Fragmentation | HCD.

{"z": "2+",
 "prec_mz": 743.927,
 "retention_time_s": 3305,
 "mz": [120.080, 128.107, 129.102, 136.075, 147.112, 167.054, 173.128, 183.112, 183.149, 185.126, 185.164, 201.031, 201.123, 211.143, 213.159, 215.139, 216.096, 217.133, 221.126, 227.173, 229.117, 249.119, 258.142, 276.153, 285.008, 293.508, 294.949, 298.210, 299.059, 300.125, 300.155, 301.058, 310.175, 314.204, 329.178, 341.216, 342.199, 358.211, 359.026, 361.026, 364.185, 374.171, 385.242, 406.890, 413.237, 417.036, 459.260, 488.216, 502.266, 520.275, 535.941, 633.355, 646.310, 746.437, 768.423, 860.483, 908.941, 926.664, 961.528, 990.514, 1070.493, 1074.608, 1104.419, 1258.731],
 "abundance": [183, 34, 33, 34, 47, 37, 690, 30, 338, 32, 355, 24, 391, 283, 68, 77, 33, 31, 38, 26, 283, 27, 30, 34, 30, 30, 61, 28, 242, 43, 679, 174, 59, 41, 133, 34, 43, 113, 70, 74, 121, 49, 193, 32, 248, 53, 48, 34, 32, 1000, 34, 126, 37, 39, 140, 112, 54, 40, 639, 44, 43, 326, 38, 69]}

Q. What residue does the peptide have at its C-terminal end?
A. The residue is lysine (K).

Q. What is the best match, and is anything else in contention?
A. LDALITNILPFEK
How sure: 99%

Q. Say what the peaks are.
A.
m/z 120.080: Imm-F
m/z 129.102: y1-H2O
m/z 147.112: y1
m/z 183.149: internal LP-CO
m/z 185.126: internal AL
m/z 201.123: a2
m/z 211.143: internal LP
m/z 215.139: internal IT
m/z 216.096: internal TN
m/z 227.173: internal LI
m/z 229.117: b2
m/z 258.142: y2-H2O
m/z 276.153: y2
m/z 298.210: internal ALI
m/z 300.155: b3
m/z 329.178: internal ITN
m/z 341.216: internal NIL
m/z 358.211: internal LPF
m/z 374.171: internal PFE
m/z 385.242: a4
m/z 413.237: b4
m/z 502.266: y4-H2O
m/z 520.275: y4
m/z 633.355: y5
m/z 746.437: y6
m/z 860.483: y7
m/z 961.528: y8
m/z 1074.608: y9
m/z 1258.731: y11